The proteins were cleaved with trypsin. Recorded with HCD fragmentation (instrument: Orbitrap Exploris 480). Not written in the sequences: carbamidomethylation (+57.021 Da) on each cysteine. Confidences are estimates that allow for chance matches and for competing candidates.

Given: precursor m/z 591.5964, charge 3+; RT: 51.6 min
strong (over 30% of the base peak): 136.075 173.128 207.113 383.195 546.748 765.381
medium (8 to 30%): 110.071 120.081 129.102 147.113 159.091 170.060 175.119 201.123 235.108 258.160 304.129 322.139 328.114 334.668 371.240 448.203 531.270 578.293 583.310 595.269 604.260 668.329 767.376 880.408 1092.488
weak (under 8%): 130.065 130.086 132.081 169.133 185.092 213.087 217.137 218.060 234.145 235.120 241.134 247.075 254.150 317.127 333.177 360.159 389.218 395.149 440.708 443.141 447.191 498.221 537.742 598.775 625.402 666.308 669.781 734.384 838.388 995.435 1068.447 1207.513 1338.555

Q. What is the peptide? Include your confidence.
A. YASLMDPDDPHCPVR
Probability correct: 0.99
Lower-ranked matches: none

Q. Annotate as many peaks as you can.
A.
y1	175.119
y3	371.240
y4	531.270
y5	668.329
y5^2+	334.668
y6	765.381
y6^2+	383.195
y7	880.408
y7^2+	440.708
y8	995.435
y8^2+	498.221
y9	1092.488
y9^2+	546.748
y10	1207.513
y10^2+	604.260
y11	1338.555
y11^2+	669.781
b2	235.108
b3	322.139
y9-H2O^2+	537.742
b3-H2O	304.129
a2	207.113
int(SL-CO)	173.128
int(DP-CO)	185.092
int(SL)	201.123
int(DP)	213.087
int(PH)	235.120
int(MD)	247.075
int(DPD)	328.114
int(LMD)	360.159
int(PHC)	395.149
int(DPDD)	443.141
int(SLMD)	447.191
imm. H	110.071
imm. Y	136.075

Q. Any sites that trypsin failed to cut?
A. None present.

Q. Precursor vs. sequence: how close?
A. The calculated m/z comes out at 591.5959, for an error of +0.9 ppm.

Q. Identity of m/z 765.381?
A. m/z: 765.381 | Ion: y6 | Description: the last 6 residues (PHCPVR), charge 1+